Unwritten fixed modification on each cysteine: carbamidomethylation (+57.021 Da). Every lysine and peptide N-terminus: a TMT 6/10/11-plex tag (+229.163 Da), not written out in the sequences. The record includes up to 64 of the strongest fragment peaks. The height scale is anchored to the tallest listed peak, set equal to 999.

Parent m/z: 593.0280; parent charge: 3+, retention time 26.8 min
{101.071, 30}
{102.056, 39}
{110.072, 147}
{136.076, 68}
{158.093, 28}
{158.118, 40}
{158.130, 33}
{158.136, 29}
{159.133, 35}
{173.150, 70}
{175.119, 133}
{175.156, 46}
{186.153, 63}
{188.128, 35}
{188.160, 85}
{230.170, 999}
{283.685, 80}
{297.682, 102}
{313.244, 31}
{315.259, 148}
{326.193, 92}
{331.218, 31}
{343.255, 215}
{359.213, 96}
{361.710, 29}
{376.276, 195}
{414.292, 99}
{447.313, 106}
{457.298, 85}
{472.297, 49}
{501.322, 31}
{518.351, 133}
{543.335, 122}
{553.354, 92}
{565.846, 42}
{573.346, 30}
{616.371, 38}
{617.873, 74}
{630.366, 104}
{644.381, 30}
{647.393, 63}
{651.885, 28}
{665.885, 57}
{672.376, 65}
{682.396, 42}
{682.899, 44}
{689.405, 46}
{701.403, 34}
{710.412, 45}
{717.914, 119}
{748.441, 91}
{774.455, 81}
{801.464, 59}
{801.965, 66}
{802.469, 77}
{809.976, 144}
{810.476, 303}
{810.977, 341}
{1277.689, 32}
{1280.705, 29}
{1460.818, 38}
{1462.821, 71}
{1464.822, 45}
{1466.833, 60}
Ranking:
1. LAEEKTEAAK (near certain, 99%)
Theoretical neutral mass: 1776.0601 Da
Error: +1.1 ppm
Backbone bonds with an ion: 9 of 9
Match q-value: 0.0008
Protein: Eukaryotic translation initiation factor 3 subunit A (Eif3a, P23116)
Order not shown by the fragments: none
Fragment matches:
{101.071, 30} unassigned
{102.056, 39} imm E
{110.072, 147} unassigned
{136.076, 68} unassigned
{158.093, 28} unassigned
{158.118, 40} unassigned
{158.130, 33} unassigned
{158.136, 29} unassigned
{159.133, 35} unassigned
{173.150, 70} unassigned
{175.119, 133} unassigned
{175.156, 46} unassigned
{186.153, 63} unassigned
{188.128, 35} unassigned
{188.160, 85} unassigned
{230.170, 999} tag ion
{283.685, 80} unassigned
{297.682, 102} unassigned
{313.244, 31} unassigned
{315.259, 148} a1
{326.193, 92} unassigned
{331.218, 31} unassigned
{343.255, 215} b1
{359.213, 96} unassigned
{361.710, 29} unassigned
{376.276, 195} y1
{414.292, 99} b2
{447.313, 106} y2
{457.298, 85} unassigned
{472.297, 49} unassigned
{501.322, 31} y3-NH3
{518.351, 133} y3
{543.335, 122} b3
{553.354, 92} y6++
{565.846, 42} b6++
{573.346, 30} unassigned
{616.371, 38} unassigned
{617.873, 74} y7++
{630.366, 104} b7++
{644.381, 30} a4
{647.393, 63} y4
{651.885, 28} unassigned
{665.885, 57} b8++
{672.376, 65} b4
{682.396, 42} y8++
{682.899, 44} y8++ isotope
{689.405, 46} unassigned
{701.403, 34} b9++
{710.412, 45} unassigned
{717.914, 119} y9++
{748.441, 91} y5
{774.455, 81} unassigned
{801.464, 59} unassigned
{801.965, 66} unassigned
{802.469, 77} unassigned
{809.976, 144} unassigned
{810.476, 303} unassigned
{810.977, 341} unassigned
{1277.689, 32} unassigned
{1280.705, 29} unassigned
{1460.818, 38} unassigned
{1462.821, 71} unassigned
{1464.822, 45} unassigned
{1466.833, 60} unassigned

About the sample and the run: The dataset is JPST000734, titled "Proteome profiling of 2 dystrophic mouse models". The sample comes from Mus musculus. Experimental condition: strain: C57BL/6 background; material: tibialis anterior muscle; health: mixed: healthy and Duchenne muscular dystrophy models; time: 16 weeks of age; multiplexed genotypes: wild type, mdx, mdx52 (3 mice each); fraction: IEF fraction 69. Enzymatic digestion was performed using trypsin. The measurements used Q Exactive as the mass spectrometer and HCD for fragmentation.